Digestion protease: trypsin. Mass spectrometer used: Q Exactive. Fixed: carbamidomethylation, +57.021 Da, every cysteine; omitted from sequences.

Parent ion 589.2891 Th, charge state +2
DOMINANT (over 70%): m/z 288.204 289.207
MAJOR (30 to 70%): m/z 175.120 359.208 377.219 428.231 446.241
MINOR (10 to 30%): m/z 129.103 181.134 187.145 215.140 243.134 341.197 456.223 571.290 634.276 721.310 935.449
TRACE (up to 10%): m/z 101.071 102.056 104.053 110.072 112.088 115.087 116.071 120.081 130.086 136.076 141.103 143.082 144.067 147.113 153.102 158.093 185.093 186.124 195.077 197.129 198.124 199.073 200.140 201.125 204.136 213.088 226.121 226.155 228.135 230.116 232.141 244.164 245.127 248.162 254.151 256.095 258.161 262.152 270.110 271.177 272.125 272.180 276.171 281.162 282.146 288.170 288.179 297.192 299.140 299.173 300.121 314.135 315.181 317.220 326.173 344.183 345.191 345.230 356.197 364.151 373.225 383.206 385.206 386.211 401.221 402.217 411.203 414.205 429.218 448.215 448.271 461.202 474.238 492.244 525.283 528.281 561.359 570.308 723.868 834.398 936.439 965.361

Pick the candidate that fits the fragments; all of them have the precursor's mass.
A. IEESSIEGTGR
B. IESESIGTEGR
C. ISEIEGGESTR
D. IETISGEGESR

D fits best. Matched fragment ions of the b and y series: 4 for A, 4 for B, 4 for C and 9 for D.

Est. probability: 0.99
Peak identities: 175.120 y1+, 262.152 y2+, 448.215 y4+, 634.276 y6+, 721.310 y7+, 834.398 y8+, 935.449 y9+, 243.134 b2+, 344.183 b3+, 158.093 y1-NH3+, 245.127 y2-NH3+, 326.173 b3-H2O+, 215.140 a2+, 102.056 immonium E, 112.088 immonium R-NH3